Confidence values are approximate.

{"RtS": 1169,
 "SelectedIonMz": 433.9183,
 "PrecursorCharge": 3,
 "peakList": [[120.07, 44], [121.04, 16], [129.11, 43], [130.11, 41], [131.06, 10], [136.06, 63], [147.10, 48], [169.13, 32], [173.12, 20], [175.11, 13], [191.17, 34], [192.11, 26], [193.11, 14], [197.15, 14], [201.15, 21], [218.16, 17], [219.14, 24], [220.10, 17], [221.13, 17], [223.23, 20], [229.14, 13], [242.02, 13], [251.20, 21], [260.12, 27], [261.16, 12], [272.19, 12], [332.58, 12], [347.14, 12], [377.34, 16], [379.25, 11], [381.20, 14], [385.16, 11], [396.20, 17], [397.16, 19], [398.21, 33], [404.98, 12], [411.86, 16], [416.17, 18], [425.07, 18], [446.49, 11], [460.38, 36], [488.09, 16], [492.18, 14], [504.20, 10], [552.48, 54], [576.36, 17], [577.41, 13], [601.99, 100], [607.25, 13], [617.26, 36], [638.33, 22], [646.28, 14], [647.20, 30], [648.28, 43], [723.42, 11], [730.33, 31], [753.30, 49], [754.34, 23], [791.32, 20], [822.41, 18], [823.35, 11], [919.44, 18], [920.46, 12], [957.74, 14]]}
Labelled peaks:
m/z 129.11: y1-H2O
m/z 136.06: imm(Y)
m/z 147.10: y1
m/z 169.13: a2
m/z 191.17: y3++
m/z 197.15: b2
m/z 201.15: y2-NH3
m/z 218.16: y2
m/z 381.20: y3
m/z 396.20: b7++
m/z 460.38: b8++
m/z 488.09: y8++
m/z 552.48: y9++
m/z 601.99: y10++
m/z 791.32: b7
m/z 919.44: b8
m/z 920.46: b8 iso1
Likeliest peptide: PVERPLVQYAK, highly likely, 95%
Modified residues: none | Monoisotopic mass: 1298.7347 Da | Mass error: -1.2 ppm | Cleavages seen: 7 of 10 | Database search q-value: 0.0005 | From protein: Protein phosphatase Slingshot homolog 2 (SSH2, Q76I76) | Protein positions: 1338-1348 | Protein's organism: Homo sapiens

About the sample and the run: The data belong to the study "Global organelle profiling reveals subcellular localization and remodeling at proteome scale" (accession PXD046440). Species listed for the study: Homo sapiens and Human coronavirus OC43. The study maps the subcellular location of human proteins by immuno-capture of organelles and subcellular structures from HEK293 cells carrying CRISPR-introduced endogenous tags, followed by mass spectrometry. It also profiles how protein localization changes after infection with coronavirus OC43. A centrifugation-based nuclear/organelle/cytosol fractionation complements the immunoprecipitations. Recorded for this sample: strain: HEK293; material: cells. Digest: trypsin. Instrument = Orbitrap Fusion Lumos; fragmentation = HCD. The fragment scans are low resolution (about ±0.5 m/z).